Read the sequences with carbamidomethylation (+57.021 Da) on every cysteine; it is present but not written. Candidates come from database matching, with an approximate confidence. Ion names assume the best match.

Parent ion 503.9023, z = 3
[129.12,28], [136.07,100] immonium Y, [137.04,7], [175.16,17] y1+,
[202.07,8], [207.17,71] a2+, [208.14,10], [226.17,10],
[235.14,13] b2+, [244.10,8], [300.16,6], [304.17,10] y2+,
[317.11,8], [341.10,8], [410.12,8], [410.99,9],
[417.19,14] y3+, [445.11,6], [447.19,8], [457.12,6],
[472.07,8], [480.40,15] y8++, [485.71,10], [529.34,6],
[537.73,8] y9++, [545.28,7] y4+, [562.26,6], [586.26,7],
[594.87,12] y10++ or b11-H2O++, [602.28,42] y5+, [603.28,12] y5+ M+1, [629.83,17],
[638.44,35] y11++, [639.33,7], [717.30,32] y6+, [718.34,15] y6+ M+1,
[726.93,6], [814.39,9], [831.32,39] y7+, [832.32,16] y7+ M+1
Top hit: AYSNDKNN[+0.9840]GQIER, strong, 95%
Modified residues: deamidation on N8
Molecular formula: C61H96N20O25
Calculated mass: 1508.6855 Da
Precursor error: -0.3 ppm
Explained intensity: 69%
Cleavages seen: 10 of 12
Observed mass: 1508.685 Da

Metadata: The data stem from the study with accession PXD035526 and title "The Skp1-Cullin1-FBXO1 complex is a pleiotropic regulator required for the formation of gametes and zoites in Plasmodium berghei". Organism of origin: Plasmodium berghei anka. Low-resolution MS/MS; allow 0.5 m/z on fragment masses.